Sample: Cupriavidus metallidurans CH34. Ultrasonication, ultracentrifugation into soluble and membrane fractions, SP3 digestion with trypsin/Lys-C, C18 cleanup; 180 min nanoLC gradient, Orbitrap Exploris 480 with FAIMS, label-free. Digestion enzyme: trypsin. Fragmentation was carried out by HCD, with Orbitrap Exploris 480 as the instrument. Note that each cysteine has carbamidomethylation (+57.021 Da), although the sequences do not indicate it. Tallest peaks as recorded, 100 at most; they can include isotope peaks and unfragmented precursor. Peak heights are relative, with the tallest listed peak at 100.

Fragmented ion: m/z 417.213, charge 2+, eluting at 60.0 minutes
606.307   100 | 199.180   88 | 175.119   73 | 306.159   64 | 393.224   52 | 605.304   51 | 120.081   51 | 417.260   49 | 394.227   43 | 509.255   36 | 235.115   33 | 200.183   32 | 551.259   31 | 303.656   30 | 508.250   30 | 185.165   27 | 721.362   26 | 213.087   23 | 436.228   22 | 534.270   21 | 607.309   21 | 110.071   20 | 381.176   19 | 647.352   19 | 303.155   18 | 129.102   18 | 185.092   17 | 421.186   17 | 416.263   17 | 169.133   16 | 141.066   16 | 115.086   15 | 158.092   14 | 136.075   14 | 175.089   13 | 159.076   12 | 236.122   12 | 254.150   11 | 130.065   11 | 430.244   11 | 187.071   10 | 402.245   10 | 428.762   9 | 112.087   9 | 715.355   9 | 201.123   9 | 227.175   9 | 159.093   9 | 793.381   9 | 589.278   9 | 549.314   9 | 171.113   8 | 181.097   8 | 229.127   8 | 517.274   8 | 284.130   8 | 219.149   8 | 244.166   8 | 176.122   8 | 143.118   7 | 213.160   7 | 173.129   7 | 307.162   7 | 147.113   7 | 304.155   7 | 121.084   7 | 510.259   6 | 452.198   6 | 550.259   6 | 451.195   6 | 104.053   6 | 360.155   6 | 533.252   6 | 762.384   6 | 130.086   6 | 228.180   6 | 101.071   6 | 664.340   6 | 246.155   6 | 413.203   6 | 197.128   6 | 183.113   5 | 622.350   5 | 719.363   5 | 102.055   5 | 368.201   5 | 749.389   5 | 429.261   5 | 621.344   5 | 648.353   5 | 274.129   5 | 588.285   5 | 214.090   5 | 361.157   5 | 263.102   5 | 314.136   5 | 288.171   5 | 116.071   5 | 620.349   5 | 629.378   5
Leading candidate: ADLLDMR
Probability correct: 99%
Molecular formula: C34H60N10O12S
Explained intensity: 17%
Backbone bonds with an ion: 6 of 6
Source protein: Glutamate synthase [NADPH] large chain (gltB, Q1LI91)
Position in protein: 1284-1290
Species: Cupriavidus metallidurans
Neutral mass: 832.411 Da
Fragment matches: 104.053 imm M, 112.087 imm R-NH3, 158.092 y1-NH3, 159.076 a2, 175.119 y1, 176.122 y1 M+1, 187.071 b2, 306.159 y2, 307.162 y2 M+1, 421.186 y3, 534.270 y4, 647.352 y5, 648.353 y5 M+1, 762.384 y6